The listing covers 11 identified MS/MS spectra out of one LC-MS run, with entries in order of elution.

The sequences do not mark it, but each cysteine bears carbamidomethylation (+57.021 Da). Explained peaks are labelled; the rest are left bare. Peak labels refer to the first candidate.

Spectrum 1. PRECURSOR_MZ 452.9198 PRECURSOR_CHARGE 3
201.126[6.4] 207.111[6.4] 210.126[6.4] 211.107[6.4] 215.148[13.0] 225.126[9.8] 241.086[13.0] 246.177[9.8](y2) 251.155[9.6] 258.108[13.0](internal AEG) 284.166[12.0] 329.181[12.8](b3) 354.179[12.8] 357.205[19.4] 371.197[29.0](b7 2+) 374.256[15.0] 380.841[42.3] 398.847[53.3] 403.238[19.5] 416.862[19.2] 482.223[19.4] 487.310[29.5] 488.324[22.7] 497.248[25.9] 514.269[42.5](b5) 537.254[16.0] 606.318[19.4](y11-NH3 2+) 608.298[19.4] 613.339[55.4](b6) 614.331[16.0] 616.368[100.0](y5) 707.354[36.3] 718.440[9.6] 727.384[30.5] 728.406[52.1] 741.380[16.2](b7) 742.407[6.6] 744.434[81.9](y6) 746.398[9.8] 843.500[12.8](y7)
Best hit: KAEGQVQELQVK
ID confidence: 90%

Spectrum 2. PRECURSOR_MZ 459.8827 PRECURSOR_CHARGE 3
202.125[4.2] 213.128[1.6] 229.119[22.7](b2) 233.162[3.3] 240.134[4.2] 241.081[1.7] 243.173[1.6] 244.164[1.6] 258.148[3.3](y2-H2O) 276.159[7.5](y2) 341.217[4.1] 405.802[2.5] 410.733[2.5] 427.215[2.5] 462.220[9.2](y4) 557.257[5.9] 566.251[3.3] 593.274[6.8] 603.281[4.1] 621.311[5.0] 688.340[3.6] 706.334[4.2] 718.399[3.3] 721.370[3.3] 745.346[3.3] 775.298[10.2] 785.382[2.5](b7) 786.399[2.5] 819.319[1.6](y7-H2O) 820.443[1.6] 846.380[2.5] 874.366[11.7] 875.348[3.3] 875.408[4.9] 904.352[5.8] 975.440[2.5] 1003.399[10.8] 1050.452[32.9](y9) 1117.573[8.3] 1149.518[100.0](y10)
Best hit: DLVGRDEMGEEK
ID confidence: 90%

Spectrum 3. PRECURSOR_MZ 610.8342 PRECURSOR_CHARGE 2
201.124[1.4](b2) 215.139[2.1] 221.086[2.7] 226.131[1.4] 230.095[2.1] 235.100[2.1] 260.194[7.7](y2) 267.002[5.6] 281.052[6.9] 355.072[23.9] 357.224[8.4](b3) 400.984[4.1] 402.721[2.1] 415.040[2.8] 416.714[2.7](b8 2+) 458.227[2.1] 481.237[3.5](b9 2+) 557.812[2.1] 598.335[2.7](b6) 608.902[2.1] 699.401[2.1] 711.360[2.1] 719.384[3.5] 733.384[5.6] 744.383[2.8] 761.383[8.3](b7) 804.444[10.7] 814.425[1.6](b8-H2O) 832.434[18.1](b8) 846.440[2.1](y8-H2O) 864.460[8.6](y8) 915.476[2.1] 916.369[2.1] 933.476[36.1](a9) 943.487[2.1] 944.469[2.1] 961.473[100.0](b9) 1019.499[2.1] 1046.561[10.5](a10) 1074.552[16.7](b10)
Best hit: LSRPGSYAEIK
ID confidence: 99%

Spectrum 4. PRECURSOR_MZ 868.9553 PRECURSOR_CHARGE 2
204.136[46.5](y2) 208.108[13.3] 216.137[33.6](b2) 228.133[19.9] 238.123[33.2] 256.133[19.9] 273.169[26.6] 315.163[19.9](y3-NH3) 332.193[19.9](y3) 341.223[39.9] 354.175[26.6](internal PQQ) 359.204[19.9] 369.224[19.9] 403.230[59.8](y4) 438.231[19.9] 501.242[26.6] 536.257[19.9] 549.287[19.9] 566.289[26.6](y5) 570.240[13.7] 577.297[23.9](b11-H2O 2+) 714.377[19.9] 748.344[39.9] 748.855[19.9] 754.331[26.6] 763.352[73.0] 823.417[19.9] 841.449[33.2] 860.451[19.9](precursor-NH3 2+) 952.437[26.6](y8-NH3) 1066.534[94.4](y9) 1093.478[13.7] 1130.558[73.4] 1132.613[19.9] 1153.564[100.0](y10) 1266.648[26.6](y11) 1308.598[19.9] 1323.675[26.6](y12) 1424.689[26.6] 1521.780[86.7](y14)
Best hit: SKPTGLSPQQFYAQGK
ID confidence: 99%

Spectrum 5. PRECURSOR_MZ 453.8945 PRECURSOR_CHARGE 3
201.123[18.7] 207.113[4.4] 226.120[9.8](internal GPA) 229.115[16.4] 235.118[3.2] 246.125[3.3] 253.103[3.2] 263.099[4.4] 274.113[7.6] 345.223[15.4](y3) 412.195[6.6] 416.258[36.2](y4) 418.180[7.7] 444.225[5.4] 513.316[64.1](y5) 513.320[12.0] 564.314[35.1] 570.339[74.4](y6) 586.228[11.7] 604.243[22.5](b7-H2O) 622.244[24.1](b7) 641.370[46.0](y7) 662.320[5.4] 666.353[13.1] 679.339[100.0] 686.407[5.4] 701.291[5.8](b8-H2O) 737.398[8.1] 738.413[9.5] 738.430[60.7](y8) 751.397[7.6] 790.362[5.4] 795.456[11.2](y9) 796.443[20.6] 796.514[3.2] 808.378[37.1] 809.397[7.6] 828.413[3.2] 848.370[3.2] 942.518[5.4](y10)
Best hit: GESGSFGPAGPAGLR
ID confidence: 99%

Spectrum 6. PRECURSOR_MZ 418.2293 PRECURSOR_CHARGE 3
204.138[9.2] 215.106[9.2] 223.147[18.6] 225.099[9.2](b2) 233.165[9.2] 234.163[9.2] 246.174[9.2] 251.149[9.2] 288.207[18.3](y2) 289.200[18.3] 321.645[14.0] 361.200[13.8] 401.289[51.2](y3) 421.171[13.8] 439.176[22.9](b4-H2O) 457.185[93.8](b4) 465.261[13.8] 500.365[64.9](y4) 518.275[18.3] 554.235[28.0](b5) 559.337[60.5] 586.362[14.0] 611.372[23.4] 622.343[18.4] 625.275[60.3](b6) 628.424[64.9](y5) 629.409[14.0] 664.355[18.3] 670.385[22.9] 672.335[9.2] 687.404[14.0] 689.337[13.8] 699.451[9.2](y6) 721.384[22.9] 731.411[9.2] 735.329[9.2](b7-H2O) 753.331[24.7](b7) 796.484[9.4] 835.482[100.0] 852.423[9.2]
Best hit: HSMTPAQVILR
ID confidence: 90%

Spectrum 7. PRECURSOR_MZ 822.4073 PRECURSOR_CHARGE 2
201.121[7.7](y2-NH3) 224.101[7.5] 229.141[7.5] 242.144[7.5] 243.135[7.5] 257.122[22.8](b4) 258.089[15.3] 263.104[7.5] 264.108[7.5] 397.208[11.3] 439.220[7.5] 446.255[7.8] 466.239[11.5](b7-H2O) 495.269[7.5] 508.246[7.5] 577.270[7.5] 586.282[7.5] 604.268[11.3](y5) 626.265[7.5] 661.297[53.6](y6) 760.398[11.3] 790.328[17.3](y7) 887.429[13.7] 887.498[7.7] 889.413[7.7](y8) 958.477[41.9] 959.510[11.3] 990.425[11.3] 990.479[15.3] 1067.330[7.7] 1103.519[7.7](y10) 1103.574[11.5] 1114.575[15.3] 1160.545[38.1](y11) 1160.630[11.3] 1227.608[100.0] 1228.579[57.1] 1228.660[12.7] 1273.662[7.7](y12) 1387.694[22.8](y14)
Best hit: GAGAGGLGLTVEGPCEAK
ID confidence: 90%

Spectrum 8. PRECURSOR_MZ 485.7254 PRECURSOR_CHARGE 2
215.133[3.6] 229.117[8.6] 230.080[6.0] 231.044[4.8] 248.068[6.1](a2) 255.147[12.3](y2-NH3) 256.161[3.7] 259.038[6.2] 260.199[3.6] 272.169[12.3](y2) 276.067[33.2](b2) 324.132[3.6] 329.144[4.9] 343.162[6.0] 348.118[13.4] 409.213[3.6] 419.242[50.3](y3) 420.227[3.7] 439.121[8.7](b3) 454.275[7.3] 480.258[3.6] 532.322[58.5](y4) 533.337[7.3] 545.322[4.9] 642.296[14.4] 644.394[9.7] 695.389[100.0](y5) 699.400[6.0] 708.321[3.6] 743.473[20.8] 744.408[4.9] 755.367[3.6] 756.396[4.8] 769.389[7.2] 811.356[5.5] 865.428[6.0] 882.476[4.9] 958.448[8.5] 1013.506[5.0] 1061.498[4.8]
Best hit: DCYLFPR
ID confidence: 98%

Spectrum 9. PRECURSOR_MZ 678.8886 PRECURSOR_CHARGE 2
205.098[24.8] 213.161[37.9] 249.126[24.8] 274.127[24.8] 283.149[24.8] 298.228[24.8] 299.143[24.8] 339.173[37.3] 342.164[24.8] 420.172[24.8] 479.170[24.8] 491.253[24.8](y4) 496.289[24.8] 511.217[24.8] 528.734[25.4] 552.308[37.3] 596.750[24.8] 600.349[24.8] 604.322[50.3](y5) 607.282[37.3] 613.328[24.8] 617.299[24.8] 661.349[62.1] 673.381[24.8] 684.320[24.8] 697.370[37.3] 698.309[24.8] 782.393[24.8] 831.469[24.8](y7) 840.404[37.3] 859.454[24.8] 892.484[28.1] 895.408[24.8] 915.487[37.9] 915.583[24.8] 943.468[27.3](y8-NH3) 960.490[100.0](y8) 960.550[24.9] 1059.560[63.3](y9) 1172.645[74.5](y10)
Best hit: ALLVEVQLQESK
ID confidence: 99%

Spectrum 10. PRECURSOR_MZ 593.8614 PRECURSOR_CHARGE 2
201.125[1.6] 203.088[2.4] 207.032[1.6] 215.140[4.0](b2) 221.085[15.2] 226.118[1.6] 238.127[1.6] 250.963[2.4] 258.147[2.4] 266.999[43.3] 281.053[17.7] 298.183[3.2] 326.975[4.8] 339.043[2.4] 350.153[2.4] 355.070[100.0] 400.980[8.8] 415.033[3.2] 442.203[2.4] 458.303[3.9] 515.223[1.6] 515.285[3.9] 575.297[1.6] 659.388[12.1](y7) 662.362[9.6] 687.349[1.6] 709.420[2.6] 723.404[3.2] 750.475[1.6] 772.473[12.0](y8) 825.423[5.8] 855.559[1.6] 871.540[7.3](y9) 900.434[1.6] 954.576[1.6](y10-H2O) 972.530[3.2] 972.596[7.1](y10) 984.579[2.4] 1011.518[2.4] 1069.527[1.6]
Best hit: TITVIGSGLIGR
ID confidence: 90%

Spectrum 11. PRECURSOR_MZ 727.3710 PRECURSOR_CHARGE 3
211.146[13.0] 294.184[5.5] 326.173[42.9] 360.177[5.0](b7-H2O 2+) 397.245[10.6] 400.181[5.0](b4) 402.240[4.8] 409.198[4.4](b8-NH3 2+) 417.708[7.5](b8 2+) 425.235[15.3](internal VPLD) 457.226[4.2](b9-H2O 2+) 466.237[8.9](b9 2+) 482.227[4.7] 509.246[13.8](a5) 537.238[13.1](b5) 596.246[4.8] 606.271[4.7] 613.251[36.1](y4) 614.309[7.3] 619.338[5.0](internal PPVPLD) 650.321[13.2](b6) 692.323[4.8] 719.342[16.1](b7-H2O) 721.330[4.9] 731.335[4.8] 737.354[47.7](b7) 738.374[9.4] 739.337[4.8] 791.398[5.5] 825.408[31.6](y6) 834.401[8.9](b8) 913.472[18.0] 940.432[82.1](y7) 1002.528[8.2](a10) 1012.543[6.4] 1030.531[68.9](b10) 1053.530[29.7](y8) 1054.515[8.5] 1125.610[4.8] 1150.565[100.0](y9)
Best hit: LDGNHLSPPVPLDVIMCFR
ID confidence: 99%

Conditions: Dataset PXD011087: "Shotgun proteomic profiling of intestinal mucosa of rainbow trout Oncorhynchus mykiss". Organism of origin: Oncorhynchus mykiss. Rainbow trout were bath-exposed to Yersinia ruckeri biotype 1 (CSF007-82) or biotype 2 (A7959-11), or mock-exposed to sterile broth, and the posterior intestinal mucosa was sampled to profile proteome changes. Pools of three fish form three biological replicates per group; these runs are the information-dependent acquisition runs at 3 days post exposure. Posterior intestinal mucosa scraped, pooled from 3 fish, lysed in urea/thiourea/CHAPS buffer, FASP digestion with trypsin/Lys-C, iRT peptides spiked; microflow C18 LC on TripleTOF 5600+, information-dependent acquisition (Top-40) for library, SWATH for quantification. Conditions of this sample: material: posterior intestinal mucosa; treatment: mock exposure (sterile tryptic soya broth); time: 3 days post exposure; extract: FASP tryptic digest. Protease used: trypsin. The peptides were measured on TripleTOF 5600.